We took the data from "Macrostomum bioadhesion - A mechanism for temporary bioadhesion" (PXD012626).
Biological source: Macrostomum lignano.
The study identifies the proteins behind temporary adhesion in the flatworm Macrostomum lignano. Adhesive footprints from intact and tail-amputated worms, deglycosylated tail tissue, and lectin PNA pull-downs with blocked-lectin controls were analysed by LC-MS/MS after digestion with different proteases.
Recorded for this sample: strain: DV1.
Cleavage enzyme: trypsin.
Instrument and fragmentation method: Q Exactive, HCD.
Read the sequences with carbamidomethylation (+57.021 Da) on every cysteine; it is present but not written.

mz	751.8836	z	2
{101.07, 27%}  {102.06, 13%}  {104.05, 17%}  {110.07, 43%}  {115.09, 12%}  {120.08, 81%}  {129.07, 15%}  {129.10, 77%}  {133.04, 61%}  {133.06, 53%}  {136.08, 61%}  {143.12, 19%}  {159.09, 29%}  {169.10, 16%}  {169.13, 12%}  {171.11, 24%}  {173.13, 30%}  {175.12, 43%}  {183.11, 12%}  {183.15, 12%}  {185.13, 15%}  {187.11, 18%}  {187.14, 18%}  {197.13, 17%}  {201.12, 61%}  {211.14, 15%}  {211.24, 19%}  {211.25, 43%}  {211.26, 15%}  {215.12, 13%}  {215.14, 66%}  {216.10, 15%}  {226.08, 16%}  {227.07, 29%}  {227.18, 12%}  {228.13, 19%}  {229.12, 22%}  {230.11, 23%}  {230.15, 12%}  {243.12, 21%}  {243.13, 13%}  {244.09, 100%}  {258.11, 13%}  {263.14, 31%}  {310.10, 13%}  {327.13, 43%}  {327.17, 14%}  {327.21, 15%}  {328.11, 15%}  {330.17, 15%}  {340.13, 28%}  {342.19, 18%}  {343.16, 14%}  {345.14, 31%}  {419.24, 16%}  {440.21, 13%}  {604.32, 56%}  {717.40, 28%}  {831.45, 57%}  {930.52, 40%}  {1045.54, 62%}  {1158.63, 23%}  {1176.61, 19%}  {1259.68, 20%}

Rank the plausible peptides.
DQTLDVNLGQRPF (0.99)

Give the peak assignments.
101.07: Q immonium
120.08: F immonium
216.10: a(2)
226.08: b(2)-H2O
227.07: b(2)-NH3
244.09: b(2)
263.14: y(2)
327.13: b(3)-H2O
328.11: b(3)-NH3
330.17: int TLD
345.14: b(3)
419.24: y(3)
440.21: b(4)-H2O
604.32: y(5)
717.40: y(6)
831.45: y(7)
930.52: y(8)
1045.54: y(9)
1158.63: y(10)
1259.68: y(11)

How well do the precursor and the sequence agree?
The calculated m/z is 751.8835, so the error is +0.1 ppm.

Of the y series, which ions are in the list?
y2, y3, y5, y6, y7, y8, y9, y10 and y11.

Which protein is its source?
B30.2/SPRY domain-containing protein (A0A1I8IMI9), residues 709 to 721; the same sequence is also encoded elsewhere (other genes: 5).